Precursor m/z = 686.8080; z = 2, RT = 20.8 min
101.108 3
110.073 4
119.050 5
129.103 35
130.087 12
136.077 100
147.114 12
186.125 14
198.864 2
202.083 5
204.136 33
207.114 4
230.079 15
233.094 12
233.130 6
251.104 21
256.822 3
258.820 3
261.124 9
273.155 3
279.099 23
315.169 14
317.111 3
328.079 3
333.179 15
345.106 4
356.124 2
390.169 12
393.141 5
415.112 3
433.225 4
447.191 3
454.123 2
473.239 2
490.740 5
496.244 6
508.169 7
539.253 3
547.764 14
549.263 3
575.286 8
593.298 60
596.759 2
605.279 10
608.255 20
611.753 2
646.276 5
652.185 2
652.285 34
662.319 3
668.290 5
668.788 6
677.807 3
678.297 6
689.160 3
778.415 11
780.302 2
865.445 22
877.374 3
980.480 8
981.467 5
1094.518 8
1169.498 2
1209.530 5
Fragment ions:
immonium K 101.108
y1-H2O 129.103
y1-NH3 130.087
immonium Y 136.077
y1 147.114
y2-H2O 186.125
DN-CO internal 202.083
y2 204.136
DN internal 230.079
PY-CO internal 233.130
a2 251.104
PY internal 261.124
SGK internal 273.155
b2 279.099
y3-H2O 315.169
NDS internal 317.111
y3 333.179
DND internal 345.106
PYE internal 390.169
b3 393.141
y8^2 433.225
PYEG internal 447.191
y9^2 490.740
y4 496.244
b4 508.169
y10-NH3^2 539.253
y10^2 547.764
y5-H2O 575.286
y5 593.298
y11-NH3^2 596.759
y11^2 605.279
parent-H2O^2 677.807
parent-NH3^2 678.297
y7 778.415
y8 865.445
b8 877.374
y9 980.480
y10 1094.518
Putative peptide: YDNDSGKPYEGK
Probability correct: 99%
Chemical formula: C59H85N15O23
Matched intensity: 79%
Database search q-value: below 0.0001
Species: Candida albicans
Precursor neutral mass: 1371.601 Da

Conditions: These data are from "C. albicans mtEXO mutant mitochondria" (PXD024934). The sample was obtained from Candida albicans. Conditions of this sample: material: isolated mitochondria; extract: FASP trypsin digest. The protease used was trypsin. Mass spectrometer LTQ Orbitrap Elite, fragmentation HCD.